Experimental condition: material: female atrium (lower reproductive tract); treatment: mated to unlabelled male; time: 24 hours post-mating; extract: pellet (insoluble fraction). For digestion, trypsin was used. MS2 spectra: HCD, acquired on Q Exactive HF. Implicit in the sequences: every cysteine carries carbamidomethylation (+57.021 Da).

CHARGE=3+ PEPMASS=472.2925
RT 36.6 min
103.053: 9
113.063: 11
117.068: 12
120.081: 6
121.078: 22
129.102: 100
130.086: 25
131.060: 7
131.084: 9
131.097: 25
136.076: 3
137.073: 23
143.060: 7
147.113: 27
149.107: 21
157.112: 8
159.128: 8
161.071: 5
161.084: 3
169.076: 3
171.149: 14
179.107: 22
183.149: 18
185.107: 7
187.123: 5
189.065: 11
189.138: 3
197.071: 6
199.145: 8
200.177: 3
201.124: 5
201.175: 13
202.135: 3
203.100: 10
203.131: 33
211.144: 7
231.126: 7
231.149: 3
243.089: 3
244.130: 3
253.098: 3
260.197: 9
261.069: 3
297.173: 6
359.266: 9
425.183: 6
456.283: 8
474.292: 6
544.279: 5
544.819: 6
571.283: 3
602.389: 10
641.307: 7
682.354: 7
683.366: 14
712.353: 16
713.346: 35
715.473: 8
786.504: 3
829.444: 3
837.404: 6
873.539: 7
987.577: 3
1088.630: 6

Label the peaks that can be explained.
147.113 [y1] | 260.197 [y2] | 359.266 [y3] | 474.292 [y4] | 602.389 [y5] | 715.473 [y6] | 786.504 [y7] | 873.539 [y8] | 987.577 [y9] | 1088.630 [y10] | 544.819 [y10++] | 129.102 [y1-H2O] | 130.086 [y1-NH3] | 456.283 [y4-H2O] | 211.144 [b2-NH3] | 683.366 [b7-NH3] | 200.177 [a2]

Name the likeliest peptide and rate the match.
KVVTNSAIKDVLK (confidence 0.99)

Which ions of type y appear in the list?
y1, y2, y3, y4, y5, y6, y7, y8, y9 and y10.

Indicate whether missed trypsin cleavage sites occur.
2 found, after K1 and K9.

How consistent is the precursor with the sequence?
Theoretical m/z 472.2924; mass error +0.1 ppm.